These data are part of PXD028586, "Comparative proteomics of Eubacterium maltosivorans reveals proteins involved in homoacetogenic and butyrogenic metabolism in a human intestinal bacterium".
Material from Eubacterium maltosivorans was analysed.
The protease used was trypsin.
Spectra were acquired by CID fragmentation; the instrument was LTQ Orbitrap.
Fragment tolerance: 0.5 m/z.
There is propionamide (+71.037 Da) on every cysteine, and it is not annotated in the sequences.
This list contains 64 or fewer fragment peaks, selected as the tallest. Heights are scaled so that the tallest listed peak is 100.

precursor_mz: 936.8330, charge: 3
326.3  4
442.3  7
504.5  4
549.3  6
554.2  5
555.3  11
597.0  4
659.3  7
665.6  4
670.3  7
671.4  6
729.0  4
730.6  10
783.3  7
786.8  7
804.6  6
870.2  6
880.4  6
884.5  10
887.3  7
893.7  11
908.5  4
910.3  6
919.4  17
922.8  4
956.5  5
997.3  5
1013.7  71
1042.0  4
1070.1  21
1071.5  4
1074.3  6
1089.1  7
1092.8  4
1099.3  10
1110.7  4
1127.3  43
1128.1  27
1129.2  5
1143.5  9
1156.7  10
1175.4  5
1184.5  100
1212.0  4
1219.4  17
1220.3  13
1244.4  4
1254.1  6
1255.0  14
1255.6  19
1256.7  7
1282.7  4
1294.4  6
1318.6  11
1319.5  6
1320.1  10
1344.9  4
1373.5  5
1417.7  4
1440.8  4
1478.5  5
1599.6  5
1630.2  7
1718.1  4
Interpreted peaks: 887.3: y(8), 908.5: y(17)^2, 1013.7: y(19)^2 +PL, 1070.1: y(20)^2 +L, 1127.3: y(21)^2 +D, 1184.5: y(22)^2 +I, 1219.4: y(23)^2 +A, 1255.6: y(24)^2 +A, 1320.1: y(25)^2 +E, 442.3: b(5), 555.3: b(6) +I, 670.3: b(7) +D, 783.3: b(8) +L, 880.4: b(9) +P, 1092.8: b(11) +LV, 804.6: b(16)^2
Interpretation: AVEAAIDLPLVVAGCNNAEKDGDLLVK
Probability: 0.90
PTMs: only the fixed ones; Elemental formula: C122H206N32O41S; Calculated mass: 2807.4739 Da; Precursor error: +1.2 ppm; Backbone bonds with an ion: 12 of 26; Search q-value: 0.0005; Taxon: Eubacterium maltosivorans; Measured neutral mass: 2807.477 Da; Stretches of unproven order: A1-V2, V12-N16, N17-E19, K20-K27